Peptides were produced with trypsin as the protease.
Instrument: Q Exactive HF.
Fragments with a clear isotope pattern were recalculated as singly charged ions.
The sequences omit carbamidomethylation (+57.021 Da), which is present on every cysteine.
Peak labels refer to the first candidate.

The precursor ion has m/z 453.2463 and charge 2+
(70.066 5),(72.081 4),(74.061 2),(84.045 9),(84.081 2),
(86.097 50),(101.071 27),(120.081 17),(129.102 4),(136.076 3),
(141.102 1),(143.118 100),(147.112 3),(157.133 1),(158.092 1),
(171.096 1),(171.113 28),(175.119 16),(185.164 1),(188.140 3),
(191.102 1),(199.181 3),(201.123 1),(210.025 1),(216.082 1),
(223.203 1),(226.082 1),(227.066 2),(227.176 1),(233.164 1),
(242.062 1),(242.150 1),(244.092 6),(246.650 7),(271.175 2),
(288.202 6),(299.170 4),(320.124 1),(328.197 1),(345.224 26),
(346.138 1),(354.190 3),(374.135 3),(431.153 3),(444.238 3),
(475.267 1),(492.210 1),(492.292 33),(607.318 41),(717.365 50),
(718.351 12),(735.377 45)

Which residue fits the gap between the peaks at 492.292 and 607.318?
A residue mass of 115.027, that of aspartate (D), matches the observed gap of 115.026.

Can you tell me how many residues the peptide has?
It has 8 residues.

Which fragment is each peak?
175.119 -> y1+ +R, 288.202 -> y2+ +L, 345.224 -> y3+ +G, 492.292 -> y4+ +F, 246.650 -> y4++, 607.318 -> y5+ +D, 735.377 -> y6+ +Q, 171.113 -> b2+ +GL, 299.170 -> b3+ +Q, 158.092 -> y1-NH3+, 328.197 -> y3-NH3+, 475.267 -> y4-NH3+, 717.365 -> y6-H2O+, 718.351 -> y6-NH3+, 143.118 -> a2+, 271.175 -> a3+, 444.238 -> precursor-H2O++, 242.150 -> int(LQ), 244.092 -> int(QD), 320.124 -> int(DFG), 84.045 -> Q-NH3 immonium, 86.097 -> L/I immonium, 101.071 -> Q immonium, 120.081 -> F immonium

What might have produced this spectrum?
GLQDFGLR (confidence 99%)

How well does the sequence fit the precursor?
Calc. m/z 453.2456, error +1.5 ppm.